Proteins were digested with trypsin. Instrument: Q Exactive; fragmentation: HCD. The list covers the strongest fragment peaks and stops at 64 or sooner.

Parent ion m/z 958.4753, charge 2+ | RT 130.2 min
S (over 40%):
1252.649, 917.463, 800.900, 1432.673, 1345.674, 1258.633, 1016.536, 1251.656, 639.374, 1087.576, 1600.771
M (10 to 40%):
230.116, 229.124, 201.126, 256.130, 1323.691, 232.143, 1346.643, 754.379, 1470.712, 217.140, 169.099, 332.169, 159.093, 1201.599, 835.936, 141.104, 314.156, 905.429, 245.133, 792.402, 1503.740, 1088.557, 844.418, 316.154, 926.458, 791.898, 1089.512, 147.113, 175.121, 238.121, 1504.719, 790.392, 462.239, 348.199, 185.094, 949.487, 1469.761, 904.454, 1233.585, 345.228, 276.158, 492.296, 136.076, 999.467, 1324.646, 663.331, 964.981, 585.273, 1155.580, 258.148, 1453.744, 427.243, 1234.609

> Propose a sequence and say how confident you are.
DLSPASSGNAVYDFFIGR
Match confidence: secure

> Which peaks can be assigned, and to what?
  175.12 y1 +R
  232.14 y2 +G
  345.23 y3 +I
  492.30 y4 +F
  639.37 y5 +F
  917.46 y7 +YD
  1016.54 y8 +V
  1087.58 y9 +A
  1201.60 y10 +N
  1258.63 y11 +G
  1345.67 y12 +S
  1432.67 y13 +S
  1503.74 y14 +A
  1600.77 y15 +P
  800.90 y15++
  844.42 y16++ +S
  229.12 b2 +DL
  316.15 b3 +S
  999.47 b11
  791.90 y15-H2O++
  201.13 a2
  141.10 internal PA-CO
  169.10 internal PA
  185.09 internal SP
  238.12 internal SPA-H2O
  256.13 internal SPA
  136.08 imm. Y
  792.40 y15-H2O++ isotope